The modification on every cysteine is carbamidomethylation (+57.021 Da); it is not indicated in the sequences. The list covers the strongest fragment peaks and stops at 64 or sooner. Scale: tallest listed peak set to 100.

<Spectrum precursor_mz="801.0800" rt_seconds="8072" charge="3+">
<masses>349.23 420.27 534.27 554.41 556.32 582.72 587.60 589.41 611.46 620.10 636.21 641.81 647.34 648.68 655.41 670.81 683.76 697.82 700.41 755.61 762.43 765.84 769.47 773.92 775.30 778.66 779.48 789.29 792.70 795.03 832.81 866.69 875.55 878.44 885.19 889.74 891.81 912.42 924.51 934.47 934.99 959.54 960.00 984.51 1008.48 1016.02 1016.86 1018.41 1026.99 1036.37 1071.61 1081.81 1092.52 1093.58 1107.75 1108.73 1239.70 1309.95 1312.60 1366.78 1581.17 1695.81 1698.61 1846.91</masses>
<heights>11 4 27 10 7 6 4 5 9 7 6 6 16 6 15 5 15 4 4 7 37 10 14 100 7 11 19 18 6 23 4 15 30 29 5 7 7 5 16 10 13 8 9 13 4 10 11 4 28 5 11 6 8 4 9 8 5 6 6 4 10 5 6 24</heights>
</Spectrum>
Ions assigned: y3 = 349.23; y4 = 420.27; y5 = 534.27; y6 = 647.34; y7 = 762.43; y8 = 875.55; y10 = 1092.52; y17 = 1846.91; y18^2 = 959.54; y19^2 = 1016.02; b10 = 1008.48; b11 = 1107.75; b11^2 = 554.41; b12^2 = 620.10; b13^2 = 655.41; b14 = 1366.78; b14^2 = 683.76; b18^2 = 934.47; b20^2 = 1026.99; b8-H2O = 779.48; a8 = 769.47; y10 isotope = 1093.58
Shortlist:
1) SIGIIANQPNVMAGCLDINASDK: 0.99
Calculated mass: 2400.1777 Da; Bonds covered: 14 of 22; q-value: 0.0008; Source protein: Propionyl-CoA carboxylase beta chain (pccB, A0A975BR10); Protein positions: 322-344; Order not shown by the fragments: S1-I4, N7-N10, S21-K23

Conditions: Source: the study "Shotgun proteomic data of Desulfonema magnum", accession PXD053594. Sampled organism(s): Desulfonema magnum str. Montpellier. The sample was digested using trypsin. These spectra were measured on Bruker Daltonics amaZon series. Fragment masses are of low resolution, good to about 0.5 m/z.